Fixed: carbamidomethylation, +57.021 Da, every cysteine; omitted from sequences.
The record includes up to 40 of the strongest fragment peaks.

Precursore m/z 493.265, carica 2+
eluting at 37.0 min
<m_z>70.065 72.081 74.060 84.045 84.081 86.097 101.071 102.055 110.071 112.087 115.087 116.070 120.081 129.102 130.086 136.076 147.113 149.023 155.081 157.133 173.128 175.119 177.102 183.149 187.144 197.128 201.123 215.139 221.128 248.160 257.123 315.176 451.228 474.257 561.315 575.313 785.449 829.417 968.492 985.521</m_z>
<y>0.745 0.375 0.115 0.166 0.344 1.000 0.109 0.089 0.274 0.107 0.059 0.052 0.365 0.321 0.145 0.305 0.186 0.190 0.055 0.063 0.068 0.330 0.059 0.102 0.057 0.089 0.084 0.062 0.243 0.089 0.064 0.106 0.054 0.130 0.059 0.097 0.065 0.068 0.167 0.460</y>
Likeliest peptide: RSFLGYSR, probability 90%
Molecular formula: C44H68N14O12 | Cleavages seen: 3 of 7 | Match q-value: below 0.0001 | From protein: ATP synthase subunit g (G4V9I3) | Position in protein: 96-103 | Species: Schistosoma mansoni | Measured neutral mass: 984.515 Da | Stretches of unproven order: S2-G5, Y6-S7
Ions assigned: 175.119: y1; 829.417: y7; 561.315: b5; 985.521: p; 86.097: Imm-L/I; 112.087: Imm-R-NH3; 120.081: Imm-F; 136.076: Imm-Y

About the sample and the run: The sample originates from Schistosoma mansoni. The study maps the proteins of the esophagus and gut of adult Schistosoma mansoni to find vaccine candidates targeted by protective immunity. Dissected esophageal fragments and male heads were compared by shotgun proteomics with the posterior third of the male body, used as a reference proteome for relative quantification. The proteins had been digested by trypsin.